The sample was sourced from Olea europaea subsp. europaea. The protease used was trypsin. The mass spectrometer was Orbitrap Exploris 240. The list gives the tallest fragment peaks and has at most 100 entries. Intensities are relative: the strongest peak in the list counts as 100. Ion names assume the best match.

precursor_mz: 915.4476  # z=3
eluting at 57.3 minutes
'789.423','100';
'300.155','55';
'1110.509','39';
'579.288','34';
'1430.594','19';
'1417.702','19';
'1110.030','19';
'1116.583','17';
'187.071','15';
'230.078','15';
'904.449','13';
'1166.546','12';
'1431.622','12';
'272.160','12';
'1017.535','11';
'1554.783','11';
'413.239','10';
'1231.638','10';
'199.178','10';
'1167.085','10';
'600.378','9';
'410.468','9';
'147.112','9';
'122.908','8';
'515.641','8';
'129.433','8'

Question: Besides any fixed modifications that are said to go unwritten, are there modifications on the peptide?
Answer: No modifications to list.

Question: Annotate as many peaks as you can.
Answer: {"579.29": "y5", "789.42": "y7", "904.45": "y8", "1017.54": "y9", "1231.64": "y11", "1417.70": "y12", "1554.78": "y13", "1166.55": "y20(2+)", "187.07": "b2", "300.16": "b3", "413.24": "b4", "272.16": "a3"}

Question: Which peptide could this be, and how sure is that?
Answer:
#1 DAIILGSQDYNHWDVIDPLPSYGR, probability 0.99

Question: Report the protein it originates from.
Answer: Probable polygalacturonase (OLEA9_A047113, A0A8S0R9I5), residues 98 to 121.

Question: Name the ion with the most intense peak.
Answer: For m/z 789.423, the assignment is y7: the last 7 residues (PLPSYGR), charge 1+.

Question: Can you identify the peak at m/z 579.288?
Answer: m/z 579.288 is identified as y5, representing the last 5 residues (PSYGR), charge 1+.